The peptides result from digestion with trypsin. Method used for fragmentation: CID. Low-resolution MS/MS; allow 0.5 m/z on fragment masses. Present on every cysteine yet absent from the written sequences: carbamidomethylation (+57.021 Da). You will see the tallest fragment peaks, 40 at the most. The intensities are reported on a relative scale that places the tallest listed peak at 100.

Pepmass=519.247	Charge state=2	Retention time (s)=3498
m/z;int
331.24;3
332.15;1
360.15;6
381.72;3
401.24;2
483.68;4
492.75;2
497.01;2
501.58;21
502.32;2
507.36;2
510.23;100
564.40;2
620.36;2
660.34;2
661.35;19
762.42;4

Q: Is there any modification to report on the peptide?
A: Yep: a heavy SILAC label on K8.

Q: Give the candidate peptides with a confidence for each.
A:
#1 QFTPYMDK[Label:13C(6)15N(2)] (confidence 99%)

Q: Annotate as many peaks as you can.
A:
y5++ 331.24
b3-NH3+ 360.15
y6++ 381.72
y3+ 401.24
precursor-H2O++ 510.23
b5-NH3+ 620.36
y5+ 661.35
y6+ 762.42

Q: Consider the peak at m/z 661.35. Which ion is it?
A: You are looking at y5+ at m/z 661.35, which corresponds to the last 5 residues (PYMDK), charge 1+.

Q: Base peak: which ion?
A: The identity of the m/z 510.23 peak is precursor-H2O++: the whole peptide after loss of water.

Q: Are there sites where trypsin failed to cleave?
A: No missed cleavages.